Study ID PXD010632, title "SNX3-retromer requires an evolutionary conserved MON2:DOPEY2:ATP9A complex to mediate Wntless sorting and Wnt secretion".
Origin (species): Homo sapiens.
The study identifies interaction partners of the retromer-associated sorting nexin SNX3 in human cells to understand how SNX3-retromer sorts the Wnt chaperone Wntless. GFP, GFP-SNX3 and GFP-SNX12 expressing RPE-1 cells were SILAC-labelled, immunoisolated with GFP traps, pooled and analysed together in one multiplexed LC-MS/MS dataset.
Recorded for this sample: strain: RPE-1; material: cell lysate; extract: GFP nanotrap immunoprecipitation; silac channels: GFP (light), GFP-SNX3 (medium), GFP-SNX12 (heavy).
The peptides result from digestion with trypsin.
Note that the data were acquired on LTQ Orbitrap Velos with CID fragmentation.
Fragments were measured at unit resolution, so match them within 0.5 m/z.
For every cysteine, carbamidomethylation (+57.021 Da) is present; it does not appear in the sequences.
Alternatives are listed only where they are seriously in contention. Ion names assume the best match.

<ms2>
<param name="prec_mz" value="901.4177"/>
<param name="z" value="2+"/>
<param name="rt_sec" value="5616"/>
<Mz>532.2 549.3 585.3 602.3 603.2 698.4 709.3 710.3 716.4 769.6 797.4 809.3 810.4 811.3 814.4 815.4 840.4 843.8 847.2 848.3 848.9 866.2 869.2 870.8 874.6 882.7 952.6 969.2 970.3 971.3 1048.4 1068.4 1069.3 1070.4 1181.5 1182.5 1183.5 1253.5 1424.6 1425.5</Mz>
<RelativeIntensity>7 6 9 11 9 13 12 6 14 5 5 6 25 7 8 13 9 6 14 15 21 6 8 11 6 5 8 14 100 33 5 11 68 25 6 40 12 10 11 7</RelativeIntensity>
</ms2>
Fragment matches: 709.3 = y6, 810.4 = y7, 970.3 = y8, 1069.3 = y9, 1182.5 = y10, 1424.6 = y13, 769.6 = y14^2, 602.3 = b6-H2O, 716.4 = b7-NH3, 814.4 = b8-H2O, 815.4 = b8-NH3, 1253.5 = y11 or b11, 710.3 = y6 13C, 811.3 = y7 13C, 971.3 = y8 13C, 1070.4 = y9 13C, 1183.5 = y10 13C, 1425.5 = y13 13C
Top candidate: TYLGNALVCTCYGGSR(+10.01), probability 99%
Mods: a heavy SILAC label on R16
Elemental formula: C69[13C]6H118N18[15N]4O25S2
Calculated mass: 1800.8163 Da
Precursor error: +2.5 ppm
Source protein: Fibronectin (FN1, P02751)
Location: 68-83
Organism: Homo sapiens
Neutral mass: 1800.821 Da